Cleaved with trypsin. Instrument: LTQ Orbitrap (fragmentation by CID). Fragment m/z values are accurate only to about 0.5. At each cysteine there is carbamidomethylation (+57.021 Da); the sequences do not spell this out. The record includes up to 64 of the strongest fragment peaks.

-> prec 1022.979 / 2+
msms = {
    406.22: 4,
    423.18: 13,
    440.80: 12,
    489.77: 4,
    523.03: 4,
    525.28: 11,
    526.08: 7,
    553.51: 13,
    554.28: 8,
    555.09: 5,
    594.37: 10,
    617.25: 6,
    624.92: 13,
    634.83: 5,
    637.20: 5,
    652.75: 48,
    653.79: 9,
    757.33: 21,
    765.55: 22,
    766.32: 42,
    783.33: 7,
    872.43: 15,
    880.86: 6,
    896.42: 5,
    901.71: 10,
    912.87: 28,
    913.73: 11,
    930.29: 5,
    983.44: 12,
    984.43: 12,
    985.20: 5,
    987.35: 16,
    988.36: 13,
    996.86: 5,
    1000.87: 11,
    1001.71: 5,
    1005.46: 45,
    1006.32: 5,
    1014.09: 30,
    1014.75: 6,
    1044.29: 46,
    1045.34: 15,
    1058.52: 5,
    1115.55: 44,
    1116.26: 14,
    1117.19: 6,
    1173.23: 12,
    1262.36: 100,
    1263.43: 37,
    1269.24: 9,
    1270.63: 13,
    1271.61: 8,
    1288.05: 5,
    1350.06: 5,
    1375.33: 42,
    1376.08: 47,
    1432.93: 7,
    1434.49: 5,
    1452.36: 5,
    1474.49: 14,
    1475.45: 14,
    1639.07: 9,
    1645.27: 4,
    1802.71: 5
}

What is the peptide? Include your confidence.
QNGTGLVIFAGDDYGMGSSR
Probability correct: 99%

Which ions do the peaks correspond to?
1262.36 [y12]; 1044.29 [y10]; 1115.55 [y11]; 766.32 [b8-17]; 1375.33 [y13]; 1263.43 [y12 13C]; 1014.09 [prec-18^2]; 765.55 [b8-18]; 757.33 [y7]; 987.35 [y9]; 872.43 [y8]; 1045.34 [y10 13C]; 1474.49 [y14]; 1475.45 [y14 13C]; 1270.63 [b13-18]; 983.44 [b10-18]; 594.37 [y6]; 901.71 [y18^2]; 783.33 [b8]; 1802.71 [y18]; 1434.49 [b14-17]; 930.29 [b9]; 1058.52 [b11]; 406.22 [y4]